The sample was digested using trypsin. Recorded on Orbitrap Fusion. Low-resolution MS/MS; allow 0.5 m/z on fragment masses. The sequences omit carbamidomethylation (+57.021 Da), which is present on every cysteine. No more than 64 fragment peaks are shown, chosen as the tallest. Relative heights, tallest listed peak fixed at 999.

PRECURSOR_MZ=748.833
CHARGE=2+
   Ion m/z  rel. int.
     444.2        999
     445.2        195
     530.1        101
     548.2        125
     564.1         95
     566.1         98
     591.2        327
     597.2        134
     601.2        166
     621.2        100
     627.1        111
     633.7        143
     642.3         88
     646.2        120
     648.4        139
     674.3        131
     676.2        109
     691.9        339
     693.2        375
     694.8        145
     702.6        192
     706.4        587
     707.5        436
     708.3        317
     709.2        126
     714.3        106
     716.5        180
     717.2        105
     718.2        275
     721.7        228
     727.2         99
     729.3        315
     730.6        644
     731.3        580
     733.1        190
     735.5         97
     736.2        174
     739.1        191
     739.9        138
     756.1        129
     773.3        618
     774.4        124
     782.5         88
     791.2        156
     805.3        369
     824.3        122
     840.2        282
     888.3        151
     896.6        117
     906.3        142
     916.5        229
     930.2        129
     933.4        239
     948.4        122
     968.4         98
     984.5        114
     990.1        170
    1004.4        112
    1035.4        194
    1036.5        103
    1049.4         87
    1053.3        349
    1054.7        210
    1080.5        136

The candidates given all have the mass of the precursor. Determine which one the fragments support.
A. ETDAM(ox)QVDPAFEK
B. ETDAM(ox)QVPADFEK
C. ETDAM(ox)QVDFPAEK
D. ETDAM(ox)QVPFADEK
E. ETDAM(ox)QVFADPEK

Pick C, ETDAM(ox)QVDFPAEK. The matched b and y ions number 10 for A, 9 for B, 12 for C, 10 for D and 8 for E.

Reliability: firm, 99%
Peak labels:
y4: 444.2
y5: 591.2
y6: 706.4
y7: 805.3
y8: 933.4
y9: 1080.5
y11++: 633.7
b5: 564.1
b7: 791.2
b8: 906.3
b9: 1053.3
b9-H2O: 1035.4
y4 13C: 445.2
b9-H2O 13C: 1036.5